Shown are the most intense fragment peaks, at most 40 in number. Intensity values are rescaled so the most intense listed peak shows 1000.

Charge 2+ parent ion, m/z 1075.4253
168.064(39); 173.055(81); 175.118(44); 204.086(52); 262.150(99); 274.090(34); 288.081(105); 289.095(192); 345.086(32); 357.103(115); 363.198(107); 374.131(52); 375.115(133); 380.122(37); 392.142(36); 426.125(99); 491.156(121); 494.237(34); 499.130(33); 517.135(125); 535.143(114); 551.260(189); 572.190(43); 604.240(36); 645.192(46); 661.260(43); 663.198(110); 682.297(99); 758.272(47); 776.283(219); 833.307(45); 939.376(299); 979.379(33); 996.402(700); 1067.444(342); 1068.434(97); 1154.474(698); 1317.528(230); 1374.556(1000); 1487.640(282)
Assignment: [Carbamyl]-EDSC[Carbamidomethyl]QLGYSAGPC[Carbamidomethyl]MGMTSR
Probability: 90%
Formula: C83H132N26O33S4 | Theoretical neutral mass: 2148.8333 Da | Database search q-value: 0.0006 | Source protein: Protein AMBP (AMBP, P02760) | Protein's organism: Homo sapiens | Neutral mass: 2148.836 Da | Order not fixed by the main ion series: P12-C13
Peak assignments:
y1 175.118
y2 262.150
y3 363.198
y4 494.237
y5 551.260
y6 682.297
y8 939.376
y9 996.402
y10 1067.444
y11 1154.474
y12 1317.528
y13 1374.556
y14 1487.640
b1 173.055
b2 288.081
b3 375.115
b4 535.143
b5 663.198
b6 776.283
b7 833.307
y9-NH3 979.379
b3-H2O 357.103
b4-H2O 517.135
b5-H2O 645.192
b6-H2O 758.272
C[Carbamidomethyl]Q internal 289.095
DSC[Carbamidomethyl]Q internal 491.156

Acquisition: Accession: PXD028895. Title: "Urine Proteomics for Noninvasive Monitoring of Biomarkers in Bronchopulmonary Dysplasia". This sample is of Homo sapiens origin. Conditions of this sample: material: urine; time: within 72 hours of birth; extract: MStern Blotting tryptic digest. The enzyme used for digestion was trypsin. Setup: Q Exactive, HCD.